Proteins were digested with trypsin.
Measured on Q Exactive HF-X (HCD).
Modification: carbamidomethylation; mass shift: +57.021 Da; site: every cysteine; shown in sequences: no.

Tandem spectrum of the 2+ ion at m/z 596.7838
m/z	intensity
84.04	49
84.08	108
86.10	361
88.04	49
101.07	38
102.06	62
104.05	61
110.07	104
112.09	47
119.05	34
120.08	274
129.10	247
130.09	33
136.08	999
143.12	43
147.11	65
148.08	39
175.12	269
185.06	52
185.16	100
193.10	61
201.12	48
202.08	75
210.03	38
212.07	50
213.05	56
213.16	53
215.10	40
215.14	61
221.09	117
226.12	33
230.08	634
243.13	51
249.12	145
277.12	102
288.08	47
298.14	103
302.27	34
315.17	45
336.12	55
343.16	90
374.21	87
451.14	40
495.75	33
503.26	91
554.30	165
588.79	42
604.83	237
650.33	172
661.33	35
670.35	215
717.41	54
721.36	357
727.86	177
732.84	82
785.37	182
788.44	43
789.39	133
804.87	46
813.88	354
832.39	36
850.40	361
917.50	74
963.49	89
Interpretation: DNIEAFEAQR (99%)
Share of listed intensity explained: 41% | Cleavages seen: 7 of 9 | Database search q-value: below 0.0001 | Observed mass: 1191.553 Da | Order not fixed by the main ion series: D1-N2, A8-Q9
Peak labels:
175.12: y1 +R
374.21: y3 +AQ
503.26: y4 +E
650.33: y5 +F
721.36: y6 +A
850.40: y7 +E
963.49: y8 +I
230.08: b2 +DN
343.16: b3 +I
832.39: y7-18
212.07: b2-18
213.05: b2-17
88.04: a1
202.08: a2
315.17: a3
84.04: immonium E-18
86.10: immonium L/I
101.07: immonium Q
102.06: immonium E
112.09: immonium R-17
120.08: immonium F